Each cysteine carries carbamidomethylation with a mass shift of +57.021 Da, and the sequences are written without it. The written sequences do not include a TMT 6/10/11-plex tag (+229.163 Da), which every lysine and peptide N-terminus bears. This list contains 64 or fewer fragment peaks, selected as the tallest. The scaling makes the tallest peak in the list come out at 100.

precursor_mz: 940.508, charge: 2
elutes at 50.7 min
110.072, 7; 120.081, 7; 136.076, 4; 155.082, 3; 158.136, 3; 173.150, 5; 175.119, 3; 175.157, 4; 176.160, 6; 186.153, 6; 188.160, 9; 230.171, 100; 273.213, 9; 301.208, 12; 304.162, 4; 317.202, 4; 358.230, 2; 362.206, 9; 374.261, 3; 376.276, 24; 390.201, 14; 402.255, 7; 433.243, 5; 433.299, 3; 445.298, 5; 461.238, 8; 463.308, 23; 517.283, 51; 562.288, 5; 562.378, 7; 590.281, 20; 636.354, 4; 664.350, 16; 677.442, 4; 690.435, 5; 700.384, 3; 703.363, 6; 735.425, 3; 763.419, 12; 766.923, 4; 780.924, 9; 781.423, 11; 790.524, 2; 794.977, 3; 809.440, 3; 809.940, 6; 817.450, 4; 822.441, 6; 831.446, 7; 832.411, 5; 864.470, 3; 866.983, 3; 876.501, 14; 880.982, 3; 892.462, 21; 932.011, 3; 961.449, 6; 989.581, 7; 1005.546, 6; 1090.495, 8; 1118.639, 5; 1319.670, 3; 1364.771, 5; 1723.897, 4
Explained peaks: 677.44 [y4] | 790.52 [y5 +L] | 390.20 [b1 +C] | 461.24 [b2 +A] | 590.28 [b3 +E] | 703.36 [b4 +L] | 832.41 [b5 +E] | 961.45 [b6 +E] | 1090.50 [b7 +E] | 780.92 [b9++ +LK] | 831.45 [b10++ +T] | 880.98 [b11++ +V] | 822.44 [b10-H2O++] | 362.21 [a1] | 433.24 [a2] | 562.29 [a3] | 230.17 [whole tag] | 781.42 [b9++ 13C]
Proposed sequence: CAELEEELKTVT
Confidence in the match: high
Lower-ranked matches: none
Chemical formula: C75[13C]8H140N16[15N]2O28S
Calculated mass: 1879.0014 Da
Cleavages seen: 11 of 11
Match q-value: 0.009
Organism: Mus musculus
Observed mass: 1879.001 Da
Cleavage: one end was not made by the enzyme
Order not fixed by the main ion series: none

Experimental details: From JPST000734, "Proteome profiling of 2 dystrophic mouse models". Organism: Mus musculus. Conditions of this sample: strain: C57BL/6 background; material: tibialis anterior muscle; health: mixed: healthy and Duchenne muscular dystrophy models; multiplexed genotypes: wild type, mdx, mdx52 (3 mice each); fraction: IEF fraction 25. Proteolysis was carried out with trypsin. Spectra from Q Exactive, fragmentation method HCD.